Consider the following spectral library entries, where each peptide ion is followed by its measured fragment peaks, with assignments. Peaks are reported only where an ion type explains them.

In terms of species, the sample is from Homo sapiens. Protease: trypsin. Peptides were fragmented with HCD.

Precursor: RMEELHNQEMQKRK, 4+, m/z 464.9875
101.07:10.9 [immonium Q] 102.06:21.1 [immonium E] 104.05:14.9 [immonium M] 110.07:89.2 [immonium H] 129.10:69.9 [y1-H2O] 130.09:13.2 [y1-NH3]
147.11:22.1 [y1] 303.21:16.0 [y2] 345.71:17.9 [y5 2+] 398.69:18.6 [b6 2+] 400.21:39.5 [y9 3+] 417.19:25.4 [b3]
431.32:24.9 [y3] 437.90:23.9 [y10 3+] 455.71:16.8 [b7 2+] 460.48:27.1 [p-H2O 4+] 460.73:72.3 [p-NH3 4+] 460.98:54.7 [p-NH3 4+ isotope]
518.24:17.8 [a4] 519.74:46.9 [b8 2+] 522.77:27.9 [y8-NH3 2+] 531.28:52.3 [y8 2+] 546.23:100.0 [b4] 559.37:31.8 [y4]
575.75:9.9 [b9-NH3 2+] 584.26:60.4 [b9 2+] 599.81:30.1 [y9 2+] 631.32:21.5 [a5] 659.32:68.9 [b5] 690.41:18.8 [y5]
796.38:12.2 [b6]
P(correct): 99%

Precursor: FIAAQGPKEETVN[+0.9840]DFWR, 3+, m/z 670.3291
120.08:12.5 [immonium F] 175.12:1.6 [y1] 233.16:39.1 [a2] 261.16:16.4 [b2] 332.20:5.3 [b3] 361.20:1.0 [y2]
403.23:1.8 [b4] 508.27:3.3 [y3] 531.29:1.6 [b5] 536.28:1.3 [b10 2+] 586.80:1.6 [b11 2+] 623.29:3.5 [y4]
664.33:2.6 [p-H2O 3+] 711.34:1.7 [y11 2+] 738.32:10.4 [y5] 739.85:10.4 [y12 2+] 794.88:2.1 [y13-H2O 2+] 795.37:5.8 [y13-NH3 2+]
803.88:5.2 [y13 2+] 837.38:3.5 [y6] 839.40:14.0 [y14 2+] 865.91:3.8 [y15-H2O 2+] 874.91:100.0 [y15 2+] 931.45:5.2 [y16 2+]
938.44:2.7 [y7] 1172.60:1.9 [b11] 1196.53:1.1 [y9]
P(correct): 99%